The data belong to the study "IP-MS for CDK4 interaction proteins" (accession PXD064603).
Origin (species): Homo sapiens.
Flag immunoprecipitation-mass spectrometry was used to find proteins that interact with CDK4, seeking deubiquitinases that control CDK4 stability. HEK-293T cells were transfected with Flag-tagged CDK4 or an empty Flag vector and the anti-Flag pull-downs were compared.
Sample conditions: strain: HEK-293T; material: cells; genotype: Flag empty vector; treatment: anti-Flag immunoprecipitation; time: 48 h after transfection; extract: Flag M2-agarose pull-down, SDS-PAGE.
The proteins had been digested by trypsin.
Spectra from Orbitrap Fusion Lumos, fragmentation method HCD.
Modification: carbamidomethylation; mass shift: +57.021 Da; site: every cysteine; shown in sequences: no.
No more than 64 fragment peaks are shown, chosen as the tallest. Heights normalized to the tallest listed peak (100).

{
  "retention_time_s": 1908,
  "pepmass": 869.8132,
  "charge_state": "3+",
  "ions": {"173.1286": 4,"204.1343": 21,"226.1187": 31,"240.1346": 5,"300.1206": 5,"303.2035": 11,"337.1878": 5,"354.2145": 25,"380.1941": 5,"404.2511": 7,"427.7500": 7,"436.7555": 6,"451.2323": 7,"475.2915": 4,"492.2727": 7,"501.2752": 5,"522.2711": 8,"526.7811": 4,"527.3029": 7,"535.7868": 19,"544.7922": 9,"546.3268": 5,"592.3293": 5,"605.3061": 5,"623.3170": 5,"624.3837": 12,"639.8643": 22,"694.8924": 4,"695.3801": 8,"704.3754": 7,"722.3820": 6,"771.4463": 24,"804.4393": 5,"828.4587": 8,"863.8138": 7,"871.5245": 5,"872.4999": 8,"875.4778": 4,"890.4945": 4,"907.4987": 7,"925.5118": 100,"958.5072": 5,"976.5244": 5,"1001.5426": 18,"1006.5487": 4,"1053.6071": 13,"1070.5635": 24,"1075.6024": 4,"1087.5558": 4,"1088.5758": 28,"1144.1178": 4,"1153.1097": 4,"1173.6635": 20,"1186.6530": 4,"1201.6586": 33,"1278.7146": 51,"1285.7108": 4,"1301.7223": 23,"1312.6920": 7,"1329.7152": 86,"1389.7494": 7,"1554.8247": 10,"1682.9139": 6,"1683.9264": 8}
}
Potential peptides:
1. RPVSAIFTESIQPQKPGPGAAATVGK - confident
Mods: none; Elemental formula: C116H191N33O35; Matched intensity: 88%; Backbone bonds with an ion: 15 of 25; Protein match: Uncharacterized protein KIAA1671 (KIAA1671, Q9BY89); Organism: Homo sapiens; Neutral mass: 2606.418 Da
Annotation: 204.1343 [y2+] | 226.1187 [internal QP] | 303.2035 [y3+] | 354.2145 [internal PQK] | 380.1941 [internal PGPGA] | 404.2511 [y4+] | 427.7500 [b8-H2O++] | 436.7555 [b8++] | 451.2323 [internal PGPGAA] | 475.2915 [y5+] | 492.2727 [b9-H2O++] | 501.2752 [b9++] | 527.3029 [y12++] | 535.7868 [b10-H2O++] | 544.7922 [b10++] | 546.3268 [y6+] | 592.3293 [b11-H2O++] | 624.3837 [b6+] | 639.8643 [y14++] | 694.8924 [y15-H2O++] | 695.3801 [y15-NH3++] | 771.4463 [b7+] | 828.4587 [y10+] | 863.8138 [prec-H2O+++] | 872.4999 [b8+] | 890.4945 [b16++] | 907.4987 [y11-H2O+] | 925.5118 [y11+] | 1001.5426 [b9+] | 1053.6071 [y12+] | 1070.5635 [b10-H2O+] | 1088.5758 [b10+] | 1144.1178 [b23-H2O++] | 1153.1097 [b23++] | 1173.6635 [a11+] | 1201.6586 [b11+] | 1278.7146 [y14+] | 1301.7223 [a12+] | 1312.6920 [b12-NH3+] | 1329.7152 [b12+] | 1389.7494 [y15-NH3+] | 1554.8247 [b14+] | 1682.9139 [b15+] | 1683.9264 [b15+ isotope]